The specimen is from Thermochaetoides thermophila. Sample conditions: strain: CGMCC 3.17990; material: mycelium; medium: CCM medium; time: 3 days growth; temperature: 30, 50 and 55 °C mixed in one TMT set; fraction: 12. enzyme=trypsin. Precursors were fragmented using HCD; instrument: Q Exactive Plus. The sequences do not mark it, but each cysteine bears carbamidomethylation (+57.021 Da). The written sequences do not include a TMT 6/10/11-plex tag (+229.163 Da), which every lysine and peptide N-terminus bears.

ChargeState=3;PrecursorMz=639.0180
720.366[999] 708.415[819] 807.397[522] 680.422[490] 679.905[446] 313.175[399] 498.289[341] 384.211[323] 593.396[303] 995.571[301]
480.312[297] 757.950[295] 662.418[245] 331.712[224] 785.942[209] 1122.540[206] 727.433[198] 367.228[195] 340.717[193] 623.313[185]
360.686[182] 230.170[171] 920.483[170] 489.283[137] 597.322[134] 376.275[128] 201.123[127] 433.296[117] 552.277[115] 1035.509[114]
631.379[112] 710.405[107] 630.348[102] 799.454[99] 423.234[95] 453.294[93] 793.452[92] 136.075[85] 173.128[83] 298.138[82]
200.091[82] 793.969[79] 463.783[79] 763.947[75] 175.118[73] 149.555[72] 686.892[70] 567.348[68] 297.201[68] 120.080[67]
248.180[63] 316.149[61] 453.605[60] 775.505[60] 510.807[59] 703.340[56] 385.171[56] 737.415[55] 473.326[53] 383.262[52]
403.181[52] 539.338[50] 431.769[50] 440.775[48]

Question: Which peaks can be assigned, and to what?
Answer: 120.080: imm. F, 173.128: internal LS-CO, 175.118: y1, 201.123: internal LS, 230.170: tag ion, 297.201: b3++, 298.138: internal PAE, 316.149: internal ISD, 331.712: b4-H2O++, 340.717: b4++, 360.686: y6++, 367.228: b1, 385.171: internal SPAE, 403.181: internal SISD, 423.234: y3, 431.769: b6-H2O++, 440.775: b6++, 480.312: b2, 489.283: b7-H2O++, 498.289: b7++, 552.277: y4, 593.396: b3, 623.313: y5, 662.418: b4-H2O, 680.422: b4, 703.340: y6-NH3, 720.366: y6, 775.505: b5-H2O, 807.397: y7, 920.483: y8, 995.571: b7, 1035.509: y9, 1122.540: y10

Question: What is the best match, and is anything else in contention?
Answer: HLLSISDLSPAEFTR
Probability: 99%

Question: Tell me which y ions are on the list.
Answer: y1, y3, y4, y5, y6, y7, y8, y9 and y10.

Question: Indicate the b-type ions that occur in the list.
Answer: b1, b2, b3, b4, b6 and b7.